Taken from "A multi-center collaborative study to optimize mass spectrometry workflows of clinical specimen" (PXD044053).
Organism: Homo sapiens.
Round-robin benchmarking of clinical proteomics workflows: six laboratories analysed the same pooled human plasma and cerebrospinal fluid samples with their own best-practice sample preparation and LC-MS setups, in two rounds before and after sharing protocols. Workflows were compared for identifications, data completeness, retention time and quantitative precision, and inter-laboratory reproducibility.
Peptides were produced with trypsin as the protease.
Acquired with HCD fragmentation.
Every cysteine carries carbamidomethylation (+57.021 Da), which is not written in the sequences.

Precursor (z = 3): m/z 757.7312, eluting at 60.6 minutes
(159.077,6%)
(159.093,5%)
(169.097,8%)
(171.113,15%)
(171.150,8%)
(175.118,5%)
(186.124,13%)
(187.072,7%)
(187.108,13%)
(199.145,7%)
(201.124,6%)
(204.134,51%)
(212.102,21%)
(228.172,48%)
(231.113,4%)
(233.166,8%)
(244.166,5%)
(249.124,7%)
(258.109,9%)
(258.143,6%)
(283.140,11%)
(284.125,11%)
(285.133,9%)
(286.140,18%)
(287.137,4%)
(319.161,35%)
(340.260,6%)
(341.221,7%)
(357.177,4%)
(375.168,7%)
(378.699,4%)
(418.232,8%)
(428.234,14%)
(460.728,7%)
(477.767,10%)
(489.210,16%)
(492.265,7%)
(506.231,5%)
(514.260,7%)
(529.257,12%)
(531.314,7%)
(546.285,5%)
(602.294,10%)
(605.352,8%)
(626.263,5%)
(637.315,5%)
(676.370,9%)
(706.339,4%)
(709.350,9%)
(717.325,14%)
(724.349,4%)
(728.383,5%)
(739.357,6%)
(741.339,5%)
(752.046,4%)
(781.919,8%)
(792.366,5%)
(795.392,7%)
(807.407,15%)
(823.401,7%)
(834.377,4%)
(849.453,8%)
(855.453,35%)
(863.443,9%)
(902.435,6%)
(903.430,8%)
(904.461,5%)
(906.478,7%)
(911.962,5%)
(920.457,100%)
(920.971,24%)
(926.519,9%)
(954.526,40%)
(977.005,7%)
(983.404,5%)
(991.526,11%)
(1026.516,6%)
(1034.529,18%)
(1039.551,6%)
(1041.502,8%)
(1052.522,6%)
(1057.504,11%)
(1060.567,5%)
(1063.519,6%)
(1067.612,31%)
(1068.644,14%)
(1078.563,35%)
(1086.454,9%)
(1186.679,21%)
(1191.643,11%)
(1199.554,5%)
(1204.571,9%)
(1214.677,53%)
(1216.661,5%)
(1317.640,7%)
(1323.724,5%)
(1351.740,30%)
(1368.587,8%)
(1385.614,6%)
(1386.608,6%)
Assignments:
  171.150 internal VV-CO
  186.124 y(2)-H2O
  187.108 y(2)-NH3
  199.145 internal VV
  204.134 y(2)
  212.102 internal PN
  249.124 b(4)-NH3++
  285.133 internal FH
  286.140 internal IN(deam)G
  319.161 y(3)
  375.168 internal PNY
  378.699 b(6)++
  428.234 b(7)++
  460.728 y(8)++
  477.767 b(8)++
  489.210 internal PNYN
  514.260 b(4)
  529.257 y(9)++
  546.285 y(5)
  602.294 internal PNYNI
  676.370 b(11)++
  709.350 y(6)
  717.325 internal PNYNIN(deam)
  739.357 b(6)-NH3
  752.046 precursor-NH3+++
  781.919 b(13)++
  823.401 y(7)
  855.453 b(7)
  863.443 b(14)++
  903.430 y(8)-NH3
  911.962 b(15)-NH3++
  920.457 y(8)
  954.526 b(8)
  977.005 b(16)++
  991.526 y(17)-H2O++
  1034.529 b(17)++
  1057.504 y(9)
  1067.612 b(9)
  1186.679 a(10)
  1204.571 y(10)
  1214.677 b(10)
  1317.640 y(11)
  1351.740 b(11)
Match: RDLEIEVVLFHPNYNIN(deam)GK (high, 99%)
Chemical formula: C103H159N27O31 | Precursor mass error: +1.0 ppm | Matched intensity: 60% | Bond coverage: 12 of 18 | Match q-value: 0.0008 | Protein: Complement factor B (CFB, P00751) | Species: Homo sapiens | Measured neutral mass: 2270.172 Da | Order taken from the database: R1-E4, I5-E6, N15-I16, G18-K19